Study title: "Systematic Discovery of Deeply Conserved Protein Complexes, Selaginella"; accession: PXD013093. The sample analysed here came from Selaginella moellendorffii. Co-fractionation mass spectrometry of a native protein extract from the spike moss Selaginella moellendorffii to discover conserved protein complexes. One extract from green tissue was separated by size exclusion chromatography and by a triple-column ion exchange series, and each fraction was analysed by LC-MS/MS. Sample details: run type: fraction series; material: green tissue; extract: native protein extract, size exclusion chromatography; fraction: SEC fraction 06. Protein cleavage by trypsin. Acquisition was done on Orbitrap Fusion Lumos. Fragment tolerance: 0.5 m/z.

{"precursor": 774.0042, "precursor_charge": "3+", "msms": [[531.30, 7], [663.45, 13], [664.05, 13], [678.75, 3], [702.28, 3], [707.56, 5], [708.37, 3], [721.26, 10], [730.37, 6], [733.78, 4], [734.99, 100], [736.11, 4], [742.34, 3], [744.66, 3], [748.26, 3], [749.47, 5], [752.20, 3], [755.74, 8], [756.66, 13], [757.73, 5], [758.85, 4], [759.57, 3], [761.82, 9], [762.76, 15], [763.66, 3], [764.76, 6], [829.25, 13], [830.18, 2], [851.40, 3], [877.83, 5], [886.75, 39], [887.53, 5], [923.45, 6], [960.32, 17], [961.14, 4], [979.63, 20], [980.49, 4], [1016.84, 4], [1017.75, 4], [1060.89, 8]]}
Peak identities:
663.45,y(12)++
721.26,y(13)++ +D
829.25,y(15)++ +DT
886.75,y(16)++ +D
960.32,y(17)++ +F
531.30,b(5)-H2O+
762.76,y(14)-H2O++ or y(14)-NH3++
Best candidate: EASNFDDTDPTVTHVTQGDDR
Reliability: strong, 90%
Other possibilities: none
Mods: none; Error: +0.9 ppm; Bond coverage: 5 of 20; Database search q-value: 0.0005; Taxon: Selaginella moellendorffii; Measured neutral mass: 2318.991 Da; Order taken from the database: E1-N4, D7-T8, P10-R21